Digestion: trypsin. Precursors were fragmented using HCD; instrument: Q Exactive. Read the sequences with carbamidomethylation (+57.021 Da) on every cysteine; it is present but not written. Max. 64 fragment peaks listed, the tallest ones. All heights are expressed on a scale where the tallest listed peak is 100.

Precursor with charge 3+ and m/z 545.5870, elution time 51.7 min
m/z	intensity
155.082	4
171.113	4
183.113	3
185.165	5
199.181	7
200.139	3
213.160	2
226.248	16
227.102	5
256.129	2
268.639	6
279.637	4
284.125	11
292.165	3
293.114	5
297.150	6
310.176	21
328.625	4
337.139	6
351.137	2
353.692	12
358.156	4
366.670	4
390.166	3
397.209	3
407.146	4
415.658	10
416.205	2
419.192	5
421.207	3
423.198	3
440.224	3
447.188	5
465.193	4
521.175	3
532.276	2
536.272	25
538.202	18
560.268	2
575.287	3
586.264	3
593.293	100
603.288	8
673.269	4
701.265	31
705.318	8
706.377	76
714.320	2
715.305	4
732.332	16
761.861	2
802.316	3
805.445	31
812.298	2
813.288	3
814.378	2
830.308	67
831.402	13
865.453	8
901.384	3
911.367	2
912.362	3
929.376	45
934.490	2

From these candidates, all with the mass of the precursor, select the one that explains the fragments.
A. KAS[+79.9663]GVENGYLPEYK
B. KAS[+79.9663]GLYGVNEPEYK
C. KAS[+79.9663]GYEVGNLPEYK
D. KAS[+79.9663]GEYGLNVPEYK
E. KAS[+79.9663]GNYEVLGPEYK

It is E, KAS[+79.9663]GNYEVLGPEYK. Tally of matched b and y ions: 4 for A, 4 for B, 4 for C, 4 for D and 17 for E.

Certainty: confident, 99%
Fragment ions:
internal GP	155.082
internal LG	171.113
b2-NH3	183.113
internal VL-CO	185.165
b2	200.139
internal VL	213.160
internal PE	227.102
y4++	268.639
internal GPE	284.125
y2-H2O	292.165
internal YE	293.114
y5++	297.150
y2	310.176
b6++	351.137
y6++	353.692
b7-H3PO4++	366.670
internal PEY	390.166
internal LGPE	397.209
b7-NH3++	407.146
b7++	415.658
b8-H3PO4++	416.205
y3-H2O	421.207
b5-H3PO4	440.224
internal GPEY	447.188
b8++	465.193
b5-NH3	521.175
y4	536.272
b5	538.202
y5-H2O	575.287
y5	593.293
b6-H3PO4	603.288
a6	673.269
b6	701.265
y6	706.377
b7-H3PO4	732.332
a7	802.316
y7	805.445
b7-H2O	812.298
b7-NH3	813.288
b7	830.308
b8-H3PO4	831.402
a8	901.384
b8-H2O	911.367
b8	929.376
y8	934.490